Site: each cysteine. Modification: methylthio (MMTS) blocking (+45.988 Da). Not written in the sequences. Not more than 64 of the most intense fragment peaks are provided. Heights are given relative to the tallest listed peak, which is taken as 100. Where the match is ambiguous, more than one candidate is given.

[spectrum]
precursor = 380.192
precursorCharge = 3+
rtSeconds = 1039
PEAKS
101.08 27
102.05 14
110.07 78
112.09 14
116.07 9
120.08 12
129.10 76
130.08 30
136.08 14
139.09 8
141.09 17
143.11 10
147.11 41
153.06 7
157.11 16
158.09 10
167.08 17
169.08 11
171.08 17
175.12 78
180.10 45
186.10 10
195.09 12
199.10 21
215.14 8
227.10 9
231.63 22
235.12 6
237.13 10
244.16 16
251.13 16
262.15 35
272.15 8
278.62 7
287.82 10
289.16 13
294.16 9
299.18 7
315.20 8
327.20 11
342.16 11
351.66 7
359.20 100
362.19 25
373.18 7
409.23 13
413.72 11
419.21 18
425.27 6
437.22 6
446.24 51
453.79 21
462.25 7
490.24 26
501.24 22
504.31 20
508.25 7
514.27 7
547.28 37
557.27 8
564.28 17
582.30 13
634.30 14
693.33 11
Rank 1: ELHGAGQSPSR, 99%
PTMs: none | Formula: C46H75N17O17 | Monoisotopic mass: 1137.5527 Da | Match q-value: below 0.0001 | Observed mass: 1137.554 Da
Ion assignments:
- y_1, 175.12
- y_2, 262.15
- y_3, 359.20
- y_3(2+), 180.10
- y_4, 446.24
- b_4, 437.22
- b_5, 508.25
- b_7, 693.33
- y_1-H2O, 157.11
- y_1-NH3, 158.09
- y_5-NH3, 557.27
- b_3-H2O, 362.19
- b_4-H2O, 419.21
- b_5-H2O, 490.24
- a_2, 215.14
- int. HG, 195.09
- imm. H, 110.07
- imm. R-NH3, 112.09

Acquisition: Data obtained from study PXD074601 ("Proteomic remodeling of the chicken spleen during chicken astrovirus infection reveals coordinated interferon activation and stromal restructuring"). The sample was taken from Gallus gallus. Sample conditions: strain: specific-pathogen-free White Leghorn; material: spleen; time: 4 days post-infection. Proteolytic enzyme: trypsin. Measured on Q Exactive.